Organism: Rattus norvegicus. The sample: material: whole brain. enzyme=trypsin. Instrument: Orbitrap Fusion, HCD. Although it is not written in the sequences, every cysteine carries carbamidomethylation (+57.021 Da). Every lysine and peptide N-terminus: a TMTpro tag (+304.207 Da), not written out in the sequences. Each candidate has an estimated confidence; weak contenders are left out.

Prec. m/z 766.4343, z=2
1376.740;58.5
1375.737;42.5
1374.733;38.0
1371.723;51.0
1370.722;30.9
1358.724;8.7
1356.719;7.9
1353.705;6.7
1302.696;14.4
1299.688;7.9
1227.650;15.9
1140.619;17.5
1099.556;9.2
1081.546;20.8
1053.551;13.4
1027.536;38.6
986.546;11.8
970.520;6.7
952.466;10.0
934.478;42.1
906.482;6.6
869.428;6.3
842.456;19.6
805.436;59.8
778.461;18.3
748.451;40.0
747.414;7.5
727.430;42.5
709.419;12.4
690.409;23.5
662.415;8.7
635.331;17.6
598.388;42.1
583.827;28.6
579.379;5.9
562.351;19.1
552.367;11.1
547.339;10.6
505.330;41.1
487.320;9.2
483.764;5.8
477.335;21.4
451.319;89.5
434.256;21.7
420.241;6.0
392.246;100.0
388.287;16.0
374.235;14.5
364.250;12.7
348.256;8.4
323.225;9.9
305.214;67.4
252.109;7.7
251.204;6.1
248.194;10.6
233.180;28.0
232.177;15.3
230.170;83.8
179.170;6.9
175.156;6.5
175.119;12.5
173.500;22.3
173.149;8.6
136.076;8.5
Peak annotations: 451.319 is y1, 598.388 is y2, 727.430 is y3, 842.456 is y4, 970.520 is y5, 1027.536 is y6, 1140.619 is y7, 392.246 is b1, 505.330 is b2, 562.351 is b3, 690.409 is b4, 805.436 is b5, 934.478 is b6, 1081.546 is b7, 709.419 is y3-H2O, 487.320 is b2-H2O, 364.250 is a1, 477.335 is a2, 662.415 is a4, 906.482 is a6, 1053.551 is a7, 305.214 is whole tag
Leading candidate: SIGQDEFK
Confidence: high, 99%
Also possible: none
Mods: only the fixed ones
Molecular formula: C56[13C]14H112N12[15N]4O21
Monoisotopic mass: 1530.8539 Da
Bond coverage: 7 of 7
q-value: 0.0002
Neutral mass: 1530.854 Da